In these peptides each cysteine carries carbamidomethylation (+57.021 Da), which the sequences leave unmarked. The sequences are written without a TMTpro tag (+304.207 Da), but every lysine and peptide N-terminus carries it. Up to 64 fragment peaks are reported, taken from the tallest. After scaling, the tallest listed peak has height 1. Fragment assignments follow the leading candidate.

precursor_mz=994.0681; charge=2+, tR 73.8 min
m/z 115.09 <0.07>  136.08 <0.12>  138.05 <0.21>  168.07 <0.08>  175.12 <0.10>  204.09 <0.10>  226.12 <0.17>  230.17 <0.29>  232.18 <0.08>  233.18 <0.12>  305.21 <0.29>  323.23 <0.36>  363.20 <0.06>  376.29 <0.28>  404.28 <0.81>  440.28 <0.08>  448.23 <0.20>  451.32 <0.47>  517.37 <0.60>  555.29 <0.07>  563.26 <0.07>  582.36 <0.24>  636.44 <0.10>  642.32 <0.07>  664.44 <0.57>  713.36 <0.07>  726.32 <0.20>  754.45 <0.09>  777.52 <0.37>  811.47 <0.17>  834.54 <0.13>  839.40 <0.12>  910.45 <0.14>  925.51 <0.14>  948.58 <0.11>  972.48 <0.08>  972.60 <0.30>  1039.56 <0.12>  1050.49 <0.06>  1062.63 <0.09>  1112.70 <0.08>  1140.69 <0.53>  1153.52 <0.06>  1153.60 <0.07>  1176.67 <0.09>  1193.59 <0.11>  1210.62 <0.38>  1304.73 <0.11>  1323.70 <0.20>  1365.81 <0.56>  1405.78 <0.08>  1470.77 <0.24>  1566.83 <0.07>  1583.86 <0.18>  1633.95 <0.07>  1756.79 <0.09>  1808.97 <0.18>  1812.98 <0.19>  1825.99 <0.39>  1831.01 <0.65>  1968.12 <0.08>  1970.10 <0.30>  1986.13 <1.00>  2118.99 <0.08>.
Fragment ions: 451.32 [y1+] | 582.36 [y2+] | 811.47 [y4+] | 925.51 [y5+] | 1039.56 [y6+] | 1153.60 [y7+] | 1210.62 [y8+] | 1323.70 [y9+] | 1470.77 [y10+] | 1583.86 [y11+] | 404.28 [b1+] | 517.37 [b2+] | 664.44 [b3+] | 777.52 [b4+] | 834.54 [b5+] | 948.58 [b6+] | 1062.63 [b7+] | 1176.67 [b8+] | 1304.73 [b9+] | 1405.78 [b10+] | 1193.59 [y8-NH3+] | 1566.83 [y11-NH3+] | 376.29 [a1+] | 636.44 [a3+] | 305.21 [cleaved tag]
Leading candidate: VIFLGNNNQTMK
Assignment confidence: confident
Could also be: none
PTMs: only the fixed ones
Formula: C76[13C]14H149N19[15N]4O24S
Monoisotopic mass: 1986.1218 Da
Error: -0.1 ppm
Precursor neutral mass: 1986.122 Da

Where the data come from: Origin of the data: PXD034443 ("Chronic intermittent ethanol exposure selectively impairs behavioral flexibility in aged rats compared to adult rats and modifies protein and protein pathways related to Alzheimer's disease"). The specimen is from Rattus norvegicus. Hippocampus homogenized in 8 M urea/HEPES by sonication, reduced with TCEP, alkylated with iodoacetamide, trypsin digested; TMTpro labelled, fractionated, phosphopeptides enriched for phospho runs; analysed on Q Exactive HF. Sample conditions: material: hippocampus; time: young adult (8 weeks old at start); tmt mix: ethanol gavage and water gavage rats; fraction: 22. The protease here was trypsin. Mass spectrometer: Q Exactive HF.